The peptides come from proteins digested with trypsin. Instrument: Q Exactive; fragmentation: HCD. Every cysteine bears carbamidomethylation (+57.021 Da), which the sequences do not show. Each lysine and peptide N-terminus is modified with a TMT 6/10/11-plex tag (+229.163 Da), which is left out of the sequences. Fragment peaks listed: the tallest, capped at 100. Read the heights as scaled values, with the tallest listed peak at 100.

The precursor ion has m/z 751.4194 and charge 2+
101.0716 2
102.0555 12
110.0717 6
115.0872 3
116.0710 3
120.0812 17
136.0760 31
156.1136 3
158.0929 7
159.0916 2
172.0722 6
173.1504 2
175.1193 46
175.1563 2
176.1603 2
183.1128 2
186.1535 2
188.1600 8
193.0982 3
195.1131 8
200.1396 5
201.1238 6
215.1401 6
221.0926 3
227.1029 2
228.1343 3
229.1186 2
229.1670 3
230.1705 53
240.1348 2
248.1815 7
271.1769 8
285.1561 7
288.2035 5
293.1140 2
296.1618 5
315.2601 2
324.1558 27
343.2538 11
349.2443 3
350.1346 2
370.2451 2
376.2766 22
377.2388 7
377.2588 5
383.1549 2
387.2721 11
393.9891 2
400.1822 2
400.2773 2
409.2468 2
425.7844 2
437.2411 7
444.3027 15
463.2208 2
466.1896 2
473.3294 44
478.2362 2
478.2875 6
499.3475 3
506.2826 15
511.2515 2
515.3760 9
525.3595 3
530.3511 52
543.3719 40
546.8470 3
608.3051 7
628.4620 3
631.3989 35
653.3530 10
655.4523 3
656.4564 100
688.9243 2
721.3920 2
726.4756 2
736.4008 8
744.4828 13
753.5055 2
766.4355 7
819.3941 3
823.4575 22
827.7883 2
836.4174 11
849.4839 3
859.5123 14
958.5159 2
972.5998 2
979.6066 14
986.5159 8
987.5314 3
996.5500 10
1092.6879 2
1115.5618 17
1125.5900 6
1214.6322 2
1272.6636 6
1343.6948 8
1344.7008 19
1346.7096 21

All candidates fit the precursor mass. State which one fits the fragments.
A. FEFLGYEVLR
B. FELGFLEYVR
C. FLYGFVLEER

A fits best. Matched ions (b and y): 15 for A, 6 for B and 3 for C.

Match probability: 0.99
Ion assignments: 175.1193 y1; 288.2035 y2; 387.2721 y3; 736.4008 y6; 849.4839 y7; 996.5500 y8; 1125.5900 y9; 377.2388 b1; 506.2826 b2; 653.3530 b3; 766.4355 b4; 823.4575 b5; 986.5159 b6; 1115.5618 b7; 1214.6322 b8; 158.0929 y1-NH3; 271.1769 y2-NH3; 370.2451 y3-NH3; 349.2443 a1; 478.2875 a2; 350.1346 int(GYE); 463.2208 int(LGYE); 102.0555 E immonium; 120.0812 F immonium; 136.0760 Y immonium; 230.1705 intact tag